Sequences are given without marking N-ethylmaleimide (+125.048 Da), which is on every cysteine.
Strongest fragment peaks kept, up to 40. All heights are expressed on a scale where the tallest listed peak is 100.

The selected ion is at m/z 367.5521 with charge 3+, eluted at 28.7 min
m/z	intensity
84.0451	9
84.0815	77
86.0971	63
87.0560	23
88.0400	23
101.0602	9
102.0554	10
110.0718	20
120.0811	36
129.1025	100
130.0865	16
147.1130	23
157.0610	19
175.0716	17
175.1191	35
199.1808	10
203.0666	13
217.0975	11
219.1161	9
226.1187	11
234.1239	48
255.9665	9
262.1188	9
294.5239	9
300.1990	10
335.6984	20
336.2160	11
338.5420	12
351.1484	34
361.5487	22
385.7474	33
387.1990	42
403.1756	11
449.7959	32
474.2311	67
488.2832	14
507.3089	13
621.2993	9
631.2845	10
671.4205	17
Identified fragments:
mz,ion
84.0815,imm K-17
86.0971,imm L/I
88.0400,imm D
129.1025,y1-18
130.0865,y1-17
147.1130,y1
175.0716,a2
203.0666,b2
300.1990,y8^3
336.2160,y6^2
338.5420,y9^3
361.5487,p-18^3
385.7474,y7^2
449.7959,y8^2
507.3089,y9^2
671.4205,y6
First choice: SDKVTIRGPK
Match confidence: firm, 99%
Other contenders: none close
Modifications: none
Formula: C47H85N15O15
Intensity explained: 50%
Cleavages seen: 5 of 9
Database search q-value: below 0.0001
Source protein: Drosophila dodeca-satellite protein 1 (Dp1, Q9U982)
Measured neutral mass: 1099.634 Da
Order not fixed by the main ion series: T5-P9

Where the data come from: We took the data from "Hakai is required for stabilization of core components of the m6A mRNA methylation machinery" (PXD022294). Taxonomy: Drosophila melanogaster. The digesting enzyme was trypsin. Instrument = Q Exactive Plus; fragmentation = HCD.